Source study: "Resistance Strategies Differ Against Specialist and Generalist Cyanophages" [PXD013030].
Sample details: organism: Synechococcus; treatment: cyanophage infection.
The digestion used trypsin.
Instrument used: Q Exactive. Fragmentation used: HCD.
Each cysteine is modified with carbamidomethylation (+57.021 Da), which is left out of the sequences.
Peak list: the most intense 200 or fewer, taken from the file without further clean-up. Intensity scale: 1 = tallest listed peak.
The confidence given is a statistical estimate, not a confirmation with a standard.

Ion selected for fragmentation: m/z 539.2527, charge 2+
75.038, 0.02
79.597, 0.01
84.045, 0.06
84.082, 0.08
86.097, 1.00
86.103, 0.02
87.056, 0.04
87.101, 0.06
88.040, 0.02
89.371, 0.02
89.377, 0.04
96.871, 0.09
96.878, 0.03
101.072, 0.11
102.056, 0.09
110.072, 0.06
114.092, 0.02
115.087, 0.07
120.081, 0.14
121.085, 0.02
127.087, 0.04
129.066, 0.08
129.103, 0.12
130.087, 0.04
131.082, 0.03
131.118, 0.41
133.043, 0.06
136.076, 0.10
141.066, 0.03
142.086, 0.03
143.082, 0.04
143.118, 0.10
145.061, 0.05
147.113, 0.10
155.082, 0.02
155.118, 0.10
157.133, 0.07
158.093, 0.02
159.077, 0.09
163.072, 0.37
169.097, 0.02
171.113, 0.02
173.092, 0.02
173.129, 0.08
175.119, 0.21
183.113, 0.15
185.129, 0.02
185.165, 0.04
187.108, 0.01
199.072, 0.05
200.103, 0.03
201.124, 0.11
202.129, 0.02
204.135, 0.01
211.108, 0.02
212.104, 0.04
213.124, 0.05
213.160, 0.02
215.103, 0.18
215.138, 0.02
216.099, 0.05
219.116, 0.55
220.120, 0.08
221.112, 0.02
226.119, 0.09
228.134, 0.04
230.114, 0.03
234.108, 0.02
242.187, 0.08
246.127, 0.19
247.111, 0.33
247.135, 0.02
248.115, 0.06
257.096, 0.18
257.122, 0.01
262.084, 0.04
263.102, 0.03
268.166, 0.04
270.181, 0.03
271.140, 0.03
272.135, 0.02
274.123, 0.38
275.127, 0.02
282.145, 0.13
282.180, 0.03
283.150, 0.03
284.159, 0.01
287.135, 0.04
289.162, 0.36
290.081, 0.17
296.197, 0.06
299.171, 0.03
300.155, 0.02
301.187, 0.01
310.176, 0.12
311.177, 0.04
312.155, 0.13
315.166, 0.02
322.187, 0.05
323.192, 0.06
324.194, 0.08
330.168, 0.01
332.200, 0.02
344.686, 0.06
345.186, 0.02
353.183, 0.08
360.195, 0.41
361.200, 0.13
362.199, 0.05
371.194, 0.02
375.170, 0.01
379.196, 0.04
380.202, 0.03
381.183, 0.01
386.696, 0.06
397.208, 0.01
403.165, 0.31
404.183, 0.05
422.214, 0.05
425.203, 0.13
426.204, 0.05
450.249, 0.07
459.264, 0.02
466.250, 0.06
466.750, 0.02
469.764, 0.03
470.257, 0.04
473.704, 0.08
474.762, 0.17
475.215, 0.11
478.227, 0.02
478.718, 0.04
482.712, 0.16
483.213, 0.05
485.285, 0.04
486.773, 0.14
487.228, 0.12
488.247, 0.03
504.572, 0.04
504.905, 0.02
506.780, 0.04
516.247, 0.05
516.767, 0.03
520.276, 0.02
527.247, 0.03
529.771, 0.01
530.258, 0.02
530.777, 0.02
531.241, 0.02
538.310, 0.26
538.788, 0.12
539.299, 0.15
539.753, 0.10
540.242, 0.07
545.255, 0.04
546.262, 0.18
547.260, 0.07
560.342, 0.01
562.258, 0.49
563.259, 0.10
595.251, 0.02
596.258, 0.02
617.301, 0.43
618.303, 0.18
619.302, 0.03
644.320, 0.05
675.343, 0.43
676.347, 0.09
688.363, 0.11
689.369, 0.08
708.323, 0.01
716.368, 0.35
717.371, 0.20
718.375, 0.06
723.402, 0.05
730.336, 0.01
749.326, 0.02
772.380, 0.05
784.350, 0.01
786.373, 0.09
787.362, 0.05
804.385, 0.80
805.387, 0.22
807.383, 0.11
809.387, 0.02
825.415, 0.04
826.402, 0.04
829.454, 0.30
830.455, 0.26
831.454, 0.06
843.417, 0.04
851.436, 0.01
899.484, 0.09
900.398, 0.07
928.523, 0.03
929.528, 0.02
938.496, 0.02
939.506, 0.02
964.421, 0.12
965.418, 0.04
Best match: LCELSADNR
Assignment confidence: almost certain
Close rivals: n/a
Mods: only the fixed ones
Formula: C42H72N14O17S
Theoretical neutral mass: 1076.4921 Da
Precursor error: -1.1 ppm
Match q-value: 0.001
Neutral mass: 1076.491 Da
Termini: one end was not made by the enzyme
Residues the ladder does not order: S5-D7
Fragment matches: 175.12 [y1] | 289.16 [y2] | 562.26 [y5] | 675.34 [y6] | 804.39 [y7] | 964.42 [y8] | 482.71 [y8(2+)] | 274.12 [b2] | 403.17 [b3] | 516.25 [b4] | 158.09 [y1-NH3] | 272.14 [y2-NH3] | 786.37 [y7-H2O] | 787.36 [y7-NH3] | 473.70 [y8-H2O(2+)] | 246.13 [a2] | 375.17 [a3] | 312.16 [internal ELS-H2O] | 330.17 [internal ELS] | 84.05 [imm E-H2O] | 86.10 [imm L/I] | 87.06 [imm N] | 88.04 [imm D] | 102.06 [imm E] | 133.04 [imm C(cam)] | 87.10 [imm L/I+i] | 275.13 [b2+i] | 483.21 [y8(2+)+i] | 563.26 [y5+i] | 676.35 [y6+i] | 805.39 [y7+i] | 965.42 [y8+i]